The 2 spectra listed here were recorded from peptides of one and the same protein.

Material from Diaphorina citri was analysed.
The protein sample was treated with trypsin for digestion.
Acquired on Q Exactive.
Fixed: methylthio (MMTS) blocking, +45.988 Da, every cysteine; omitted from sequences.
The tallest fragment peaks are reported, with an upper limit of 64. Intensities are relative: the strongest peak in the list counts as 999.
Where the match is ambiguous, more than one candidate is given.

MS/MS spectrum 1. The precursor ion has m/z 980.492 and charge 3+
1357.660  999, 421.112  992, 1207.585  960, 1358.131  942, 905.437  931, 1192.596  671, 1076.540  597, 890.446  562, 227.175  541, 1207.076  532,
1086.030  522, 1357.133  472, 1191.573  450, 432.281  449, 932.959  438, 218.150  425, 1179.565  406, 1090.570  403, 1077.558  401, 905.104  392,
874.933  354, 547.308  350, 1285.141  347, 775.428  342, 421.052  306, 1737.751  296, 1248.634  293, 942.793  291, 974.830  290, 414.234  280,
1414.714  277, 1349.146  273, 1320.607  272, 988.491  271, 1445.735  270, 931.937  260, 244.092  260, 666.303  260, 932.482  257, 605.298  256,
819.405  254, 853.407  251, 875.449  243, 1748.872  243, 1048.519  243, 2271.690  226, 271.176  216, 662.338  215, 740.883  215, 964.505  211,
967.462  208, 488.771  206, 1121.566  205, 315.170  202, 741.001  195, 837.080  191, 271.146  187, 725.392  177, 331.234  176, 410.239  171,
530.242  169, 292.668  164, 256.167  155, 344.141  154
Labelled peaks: 218.15 y2, 331.23 y3, 432.28 y4, 547.31 y5, 662.34 y6, 775.43 y7, 890.45 y8, 1076.54 y10, 1191.57 y11, 1320.61 y12, 931.94 y17^2, 988.49 y18^2, 1207.08 y22^2, 1285.14 y24^2, 1357.13 y26^2, 905.10 y26^3, 942.79 y27^3, 227.18 b2, 964.51 b10, 1192.60 b12, 1748.87 b17, 932.48 b18^2, 1048.52 y19-17^2, 410.24 b5-18, 967.46 b19-17^2, 974.83 prec-17^3, 905.44 y26^3 isotope, 1207.59 y22^2 isotope
Rank 1: ILGSGVGWGHIN(+0.98)GEKLEDSVDLDDTIAK, fairly confident, 90%

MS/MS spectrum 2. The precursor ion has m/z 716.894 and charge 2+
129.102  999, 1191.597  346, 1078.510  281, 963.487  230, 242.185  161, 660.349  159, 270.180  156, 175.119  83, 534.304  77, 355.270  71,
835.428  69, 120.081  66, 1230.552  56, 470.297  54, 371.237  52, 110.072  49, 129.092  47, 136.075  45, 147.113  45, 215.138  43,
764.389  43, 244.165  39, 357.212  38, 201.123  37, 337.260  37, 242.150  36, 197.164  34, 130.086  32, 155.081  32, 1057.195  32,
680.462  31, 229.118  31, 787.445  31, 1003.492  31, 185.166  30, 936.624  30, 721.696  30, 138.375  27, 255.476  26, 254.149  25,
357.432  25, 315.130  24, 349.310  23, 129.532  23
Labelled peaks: 175.12 y1, 371.24 y3, 534.30 y4, 764.39 y6, 835.43 y7, 963.49 y9, 1078.51 y10, 1191.60 y11, 660.35 y12^2, 242.19 b2, 355.27 b3, 470.30 b4, 337.26 b3-18, 201.12 int LN(+0.98)-28, 229.12 int LN(+0.98), 315.13 int N(+0.98)GAA, 357.21 int KLN(+0.98), 136.08 immonium Y
Rank 1: IKLN(+0.98)GAATEYPVR, confident, 99%

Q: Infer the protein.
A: LOW QUALITY PROTEIN: apolipophorins-like (LOC103505251, A0A3Q0IJI9).